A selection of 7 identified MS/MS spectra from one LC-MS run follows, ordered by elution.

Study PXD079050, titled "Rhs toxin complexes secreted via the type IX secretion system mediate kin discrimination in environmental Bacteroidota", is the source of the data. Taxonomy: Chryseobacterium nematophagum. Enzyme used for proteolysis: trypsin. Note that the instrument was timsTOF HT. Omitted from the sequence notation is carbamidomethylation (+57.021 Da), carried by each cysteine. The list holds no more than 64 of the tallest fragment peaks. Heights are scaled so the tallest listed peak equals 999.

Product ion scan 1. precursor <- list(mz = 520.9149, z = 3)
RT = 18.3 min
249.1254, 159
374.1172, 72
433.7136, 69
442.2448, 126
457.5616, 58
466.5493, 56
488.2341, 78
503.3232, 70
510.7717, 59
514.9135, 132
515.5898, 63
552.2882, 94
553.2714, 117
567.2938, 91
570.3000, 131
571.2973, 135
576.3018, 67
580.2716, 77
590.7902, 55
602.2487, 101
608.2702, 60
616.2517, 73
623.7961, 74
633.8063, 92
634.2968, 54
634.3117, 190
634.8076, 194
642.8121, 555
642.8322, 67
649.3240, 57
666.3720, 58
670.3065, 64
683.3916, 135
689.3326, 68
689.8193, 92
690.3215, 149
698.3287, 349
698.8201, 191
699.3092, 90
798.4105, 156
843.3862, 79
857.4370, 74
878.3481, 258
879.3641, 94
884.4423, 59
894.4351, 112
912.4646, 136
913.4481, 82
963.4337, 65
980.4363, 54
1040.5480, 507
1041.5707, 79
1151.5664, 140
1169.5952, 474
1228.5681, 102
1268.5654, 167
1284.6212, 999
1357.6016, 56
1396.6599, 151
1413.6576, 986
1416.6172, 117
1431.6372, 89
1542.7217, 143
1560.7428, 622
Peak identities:
* 249.1254 = a2
* 374.1172 = int. EDE
* 442.2448 = y4
* 514.9135 = precursor-H2O+++
* 552.2882 = y5-H2O
* 553.2714 = y5-NH3
* 570.3000 = y5
* 576.3018 = y10-H2O++
* 633.8063 = y11-H2O++
* 634.2968 = y11-NH3++
* 642.8121 = y11++
* 670.3065 = b11-H2O++
* 683.3916 = y6
* 698.3287 = y12-H2O++
* 698.8201 = b12-H2O++
* 699.3092 = b12-NH3++
* 798.4105 = y7
* 878.3481 = b7
* 894.4351 = y8-H2O
* 912.4646 = y8
* 1040.5480 = y9
* 1151.5664 = y10-H2O
* 1169.5952 = y10
* 1284.6212 = y11
* 1357.6016 = b11
* 1413.6576 = y12
Hits:
* FEDEKNDLQHTGK - very strong
PTMs: none; Precursor error: +0.8 ppm; Share of listed intensity explained: 61%; Residues whose order the peaks leave open: H10-T11, G12-K13

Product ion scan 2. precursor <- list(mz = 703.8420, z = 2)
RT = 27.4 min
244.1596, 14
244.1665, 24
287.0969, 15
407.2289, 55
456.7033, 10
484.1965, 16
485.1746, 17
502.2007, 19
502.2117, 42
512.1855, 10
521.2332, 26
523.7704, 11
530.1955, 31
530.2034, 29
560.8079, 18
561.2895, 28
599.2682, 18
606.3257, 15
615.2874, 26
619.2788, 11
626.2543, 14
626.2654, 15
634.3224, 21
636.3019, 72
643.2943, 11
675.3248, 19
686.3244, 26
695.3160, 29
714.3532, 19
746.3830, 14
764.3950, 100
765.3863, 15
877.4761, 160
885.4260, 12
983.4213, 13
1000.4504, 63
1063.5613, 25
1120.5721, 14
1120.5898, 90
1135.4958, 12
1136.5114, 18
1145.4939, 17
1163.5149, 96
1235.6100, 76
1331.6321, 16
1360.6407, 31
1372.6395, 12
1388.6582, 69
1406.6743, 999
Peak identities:
* 244.1665 = y2
* 287.0969 = b3
* 407.2289 = y3
* 512.1855 = b5-H2O
* 521.2332 = int. KNDY
* 523.7704 = y8-NH3++
* 530.1955 = b5
* 615.2874 = a6
* 619.2788 = y5-NH3
* 626.2543 = b6-NH3
* 636.3019 = y5
* 643.2943 = b6
* 675.3248 = y11++
* 695.3160 = precursor-NH3++
* 746.3830 = y6-H2O
* 764.3950 = y6
* 877.4761 = y7
* 885.4260 = b8
* 983.4213 = b9-NH3
* 1000.4504 = b9
* 1063.5613 = y8
* 1120.5721 = y9
* 1145.4939 = b10-H2O
* 1163.5149 = b10
* 1235.6100 = y10
* 1331.6321 = y11-H2O
* 1406.6743 = precursor
Hits:
* GNDGWIKNDYPK - very strong
PTMs: none; Precursor error: +4.8 ppm; Share of listed intensity explained: 78%; Residues whose order the peaks leave open: P11-K12

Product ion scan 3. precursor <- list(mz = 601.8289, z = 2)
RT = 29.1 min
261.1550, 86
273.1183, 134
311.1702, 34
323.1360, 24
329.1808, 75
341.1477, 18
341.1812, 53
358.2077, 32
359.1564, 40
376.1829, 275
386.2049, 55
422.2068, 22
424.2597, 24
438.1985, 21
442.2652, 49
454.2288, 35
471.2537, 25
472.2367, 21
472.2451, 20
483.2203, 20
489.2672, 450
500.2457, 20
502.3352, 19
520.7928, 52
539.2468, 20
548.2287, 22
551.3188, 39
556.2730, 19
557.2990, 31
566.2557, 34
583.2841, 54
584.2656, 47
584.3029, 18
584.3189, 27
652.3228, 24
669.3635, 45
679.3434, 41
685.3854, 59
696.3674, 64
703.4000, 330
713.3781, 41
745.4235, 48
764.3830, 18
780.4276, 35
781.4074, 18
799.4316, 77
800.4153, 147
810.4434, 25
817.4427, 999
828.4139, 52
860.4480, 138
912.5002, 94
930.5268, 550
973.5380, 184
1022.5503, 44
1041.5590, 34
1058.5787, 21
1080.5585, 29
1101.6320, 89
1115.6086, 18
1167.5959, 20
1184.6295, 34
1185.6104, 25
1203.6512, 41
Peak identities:
* 261.1550 = y2
* 273.1183 = b3
* 311.1702 = int. INT-H2O
* 329.1808 = int. INT
* 358.2077 = a4
* 359.1564 = y3-NH3
* 376.1829 = y3
* 386.2049 = b4
* 442.2652 = int. INTI
* 471.2537 = y4-H2O
* 472.2367 = y4-NH3
* 483.2203 = b5-NH3
* 489.2672 = y4
* 500.2457 = b5
* 520.7928 = y9-H2O++
* 583.2841 = b6-H2O
* 584.2656 = b6-NH3
* 685.3854 = y6-H2O
* 696.3674 = b7-H2O
* 703.4000 = y6
* 799.4316 = y7-H2O
* 800.4153 = y7-NH3
* 810.4434 = b8-NH3
* 817.4427 = y7
* 930.5268 = y8
* 1041.5590 = y9-NH3
* 1058.5787 = y9
* 1115.6086 = y10
Hits:
* SGQINTIIDNK - very strong
PTMs: none; Precursor error: +10.8 ppm; Share of listed intensity explained: 72%; Residues whose order the peaks leave open: T6-I7, N10-K11

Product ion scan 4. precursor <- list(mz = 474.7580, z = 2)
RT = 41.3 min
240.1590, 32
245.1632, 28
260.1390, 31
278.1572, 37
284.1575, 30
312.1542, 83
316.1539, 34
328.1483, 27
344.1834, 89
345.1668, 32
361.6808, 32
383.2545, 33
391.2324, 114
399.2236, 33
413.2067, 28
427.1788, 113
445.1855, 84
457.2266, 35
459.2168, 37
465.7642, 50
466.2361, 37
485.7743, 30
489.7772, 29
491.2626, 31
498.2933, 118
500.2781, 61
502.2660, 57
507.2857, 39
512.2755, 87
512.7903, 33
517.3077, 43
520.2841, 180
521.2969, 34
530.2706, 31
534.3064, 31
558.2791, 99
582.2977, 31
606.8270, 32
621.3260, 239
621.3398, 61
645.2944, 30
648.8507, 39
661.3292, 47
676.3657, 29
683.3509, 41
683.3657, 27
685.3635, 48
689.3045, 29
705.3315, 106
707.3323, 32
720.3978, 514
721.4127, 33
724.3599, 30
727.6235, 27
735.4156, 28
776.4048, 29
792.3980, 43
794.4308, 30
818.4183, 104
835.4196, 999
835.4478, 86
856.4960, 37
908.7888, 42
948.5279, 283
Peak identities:
* 278.1572 = y2
* 316.1539 = int. DVT
* 344.1834 = int. TEL
* 391.2324 = y3
* 466.2361 = precursor-NH3++
* 502.2660 = y4-H2O
* 520.2841 = y4
* 558.2791 = b5
* 621.3260 = y5
* 720.3978 = y6
* 835.4196 = y7
Hits:
* IDVTELMK - very strong
PTMs: none; Precursor error: +1.8 ppm; Share of listed intensity explained: 48%; Residues whose order the peaks leave open: M7-K8

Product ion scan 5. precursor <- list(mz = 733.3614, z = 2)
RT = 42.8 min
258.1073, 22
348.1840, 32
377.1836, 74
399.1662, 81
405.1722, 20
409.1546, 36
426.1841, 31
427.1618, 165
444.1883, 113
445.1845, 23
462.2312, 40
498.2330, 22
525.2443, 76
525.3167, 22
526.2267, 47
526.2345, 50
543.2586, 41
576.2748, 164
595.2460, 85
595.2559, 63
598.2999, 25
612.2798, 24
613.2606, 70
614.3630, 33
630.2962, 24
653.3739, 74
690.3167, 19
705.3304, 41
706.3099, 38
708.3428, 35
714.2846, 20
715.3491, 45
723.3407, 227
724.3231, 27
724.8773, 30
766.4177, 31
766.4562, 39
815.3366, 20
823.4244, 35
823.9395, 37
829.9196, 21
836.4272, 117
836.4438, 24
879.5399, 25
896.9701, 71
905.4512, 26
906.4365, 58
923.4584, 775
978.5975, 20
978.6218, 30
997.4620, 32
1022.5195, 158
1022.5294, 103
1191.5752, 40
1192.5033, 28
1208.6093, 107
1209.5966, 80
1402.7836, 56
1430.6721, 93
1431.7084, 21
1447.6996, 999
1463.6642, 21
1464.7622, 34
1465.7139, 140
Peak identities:
* 258.1073 = b2
* 348.1840 = y3
* 427.1618 = b3-NH3
* 444.1883 = b3
* 462.2312 = y4
* 525.2443 = b4-H2O
* 526.2267 = b4-NH3
* 543.2586 = b4
* 576.2748 = y5
* 612.2798 = b5-H2O
* 613.2606 = b5-NH3
* 705.3304 = y6-H2O
* 706.3099 = y6-NH3
* 723.3407 = y6
* 836.4272 = y7
* 905.4512 = y8-H2O
* 906.4365 = y8-NH3
* 923.4584 = y8
* 1022.5294 = y9
* 1191.5752 = y10-NH3
* 1208.6093 = y10
* 1465.7139 = precursor
Hits:
* QEWVSIFNNSNK - very strong
PTMs: none; Precursor error: +5.8 ppm; Share of listed intensity explained: 48%; Residues whose order the peaks leave open: Q1-E2, S10-K12

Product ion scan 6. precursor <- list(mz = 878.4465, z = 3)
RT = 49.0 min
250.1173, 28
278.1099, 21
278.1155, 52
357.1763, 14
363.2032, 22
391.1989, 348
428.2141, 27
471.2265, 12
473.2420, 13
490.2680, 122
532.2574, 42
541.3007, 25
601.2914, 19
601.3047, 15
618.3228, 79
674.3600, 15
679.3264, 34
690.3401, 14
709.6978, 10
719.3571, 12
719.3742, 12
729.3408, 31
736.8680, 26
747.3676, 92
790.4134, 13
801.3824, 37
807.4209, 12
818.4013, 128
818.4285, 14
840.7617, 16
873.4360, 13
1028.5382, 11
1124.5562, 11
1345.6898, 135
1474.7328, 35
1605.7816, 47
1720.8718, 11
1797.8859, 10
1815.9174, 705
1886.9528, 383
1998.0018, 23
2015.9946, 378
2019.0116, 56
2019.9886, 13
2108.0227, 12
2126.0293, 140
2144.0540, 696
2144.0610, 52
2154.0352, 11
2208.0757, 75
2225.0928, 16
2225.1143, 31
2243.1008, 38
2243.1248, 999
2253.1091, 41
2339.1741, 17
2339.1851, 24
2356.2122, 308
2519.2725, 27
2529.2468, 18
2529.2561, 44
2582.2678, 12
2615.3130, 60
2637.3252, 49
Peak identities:
* 250.1173 = a2
* 278.1155 = b2
* 357.1763 = int. VQE
* 363.2032 = a3
* 391.1989 = b3
* 428.2141 = int. VQEA
* 471.2265 = int. PIME
* 473.2420 = b4-NH3
* 490.2680 = b4
* 532.2574 = y4
* 618.3228 = b5
* 679.3264 = y5
* 719.3742 = a6
* 747.3676 = b6
* 790.4134 = a7
* 801.3824 = b7-NH3
* 807.4209 = y6
* 818.4013 = b7
* 1028.5382 = b9
* 1345.6898 = y11
* 1474.7328 = y12
* 1605.7816 = y13
* 1815.9174 = y15
* 1886.9528 = y16
* 1998.0018 = y17-H2O
* 2015.9946 = y17
* 2126.0293 = y18-H2O
* 2144.0540 = y18
* 2225.1143 = y19-H2O
* 2243.1248 = y19
* 2339.1741 = y20-NH3
* 2356.2122 = y20
* 2519.2725 = y21
Hits:
* NYIVQEAPIMEPELQAKFPEMR - very strong
PTMs: none; Precursor error: +5.6 ppm; Share of listed intensity explained: 86%; Residues whose order the peaks leave open: P8-I9, P12-A16, P19-R22

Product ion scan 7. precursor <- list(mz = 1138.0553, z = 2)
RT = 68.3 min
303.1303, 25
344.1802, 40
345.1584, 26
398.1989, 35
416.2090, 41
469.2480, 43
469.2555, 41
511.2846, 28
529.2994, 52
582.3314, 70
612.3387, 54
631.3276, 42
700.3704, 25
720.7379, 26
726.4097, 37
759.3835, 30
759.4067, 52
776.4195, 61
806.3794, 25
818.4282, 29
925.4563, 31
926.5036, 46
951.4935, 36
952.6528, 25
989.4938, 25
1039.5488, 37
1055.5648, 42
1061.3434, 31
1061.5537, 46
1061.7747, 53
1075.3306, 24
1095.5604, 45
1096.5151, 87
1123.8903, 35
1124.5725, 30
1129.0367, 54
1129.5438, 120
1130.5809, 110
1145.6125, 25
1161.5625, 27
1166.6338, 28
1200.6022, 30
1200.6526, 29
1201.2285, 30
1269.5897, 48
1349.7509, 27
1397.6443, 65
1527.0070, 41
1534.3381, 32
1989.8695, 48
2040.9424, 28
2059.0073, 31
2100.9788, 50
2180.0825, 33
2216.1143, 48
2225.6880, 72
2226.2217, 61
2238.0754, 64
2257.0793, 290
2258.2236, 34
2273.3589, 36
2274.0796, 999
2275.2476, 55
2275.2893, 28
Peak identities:
* 303.1303 = b3
* 398.1989 = b4-H2O
* 416.2090 = b4
* 469.2555 = y3
* 511.2846 = b5-H2O
* 529.2994 = b5
* 582.3314 = y4
* 612.3387 = b6-H2O
* 759.4067 = b7-H2O
* 925.4563 = y7
* 989.4938 = b9-H2O
* 1096.5151 = y9
* 1129.0367 = precursor-H2O++
* 1129.5438 = precursor-NH3++
* 1161.5625 = b11-H2O
* 1397.6443 = y12
* 2100.9788 = b19
Hits:
* TNSIITFTETAGNNNDIFFR - strong
PTMs: none; Precursor error: +1.9 ppm; Share of listed intensity explained: 22%; Residues whose order the peaks leave open: T1-S3, T6-T8, E9-A11, G12-N13, N14-D16